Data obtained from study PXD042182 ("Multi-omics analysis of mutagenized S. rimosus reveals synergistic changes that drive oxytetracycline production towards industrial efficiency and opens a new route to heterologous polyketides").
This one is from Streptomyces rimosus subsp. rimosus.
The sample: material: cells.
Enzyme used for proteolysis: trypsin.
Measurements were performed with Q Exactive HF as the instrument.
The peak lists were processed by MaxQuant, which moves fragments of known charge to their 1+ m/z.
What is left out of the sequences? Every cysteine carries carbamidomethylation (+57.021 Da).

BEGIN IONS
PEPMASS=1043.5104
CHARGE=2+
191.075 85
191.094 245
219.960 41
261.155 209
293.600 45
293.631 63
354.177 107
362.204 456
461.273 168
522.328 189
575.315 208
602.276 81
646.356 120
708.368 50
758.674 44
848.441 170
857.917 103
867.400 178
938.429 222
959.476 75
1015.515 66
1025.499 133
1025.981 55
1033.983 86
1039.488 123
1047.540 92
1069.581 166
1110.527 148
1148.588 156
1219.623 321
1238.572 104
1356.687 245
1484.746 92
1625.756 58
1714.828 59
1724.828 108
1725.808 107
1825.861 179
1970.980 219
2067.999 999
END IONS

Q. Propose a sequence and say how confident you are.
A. {"DKQTEQHATAQTTANVTGGK": "99%"}

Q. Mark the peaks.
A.
| m/z | ion |
|---|---|
| 261.155 | y3 |
| 354.177 | b3-H2O |
| 362.204 | y4 |
| 461.273 | y5 |
| 575.315 | y6 |
| 602.276 | b5 |
| 646.356 | y7 |
| 848.441 | y9 |
| 857.917 | y17 2+ |
| 867.400 | b7 |
| 938.429 | b8 |
| 959.476 | y10-NH3 |
| 1039.488 | b9 |
| 1047.540 | y11 |
| 1110.527 | b10 |
| 1148.588 | y12 |
| 1219.623 | y13 |
| 1238.572 | b11 |
| 1356.687 | y14 |
| 1484.746 | y15 |
| 1625.756 | b15 |
| 1714.828 | y17 |
| 1724.828 | b16 |
| 1825.861 | b17 |
| 1970.980 | y19 |

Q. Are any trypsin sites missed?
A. 1 missed: after K2.

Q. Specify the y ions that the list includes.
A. y3, y4, y5, y6, y7, y9, y11, y12, y13, y14, y15, y17 and y19.

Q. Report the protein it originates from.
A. ScoMcrA-like SRA domain-containing protein (SRIMR7_19030, A0ABY3Z725), residues 197 to 216.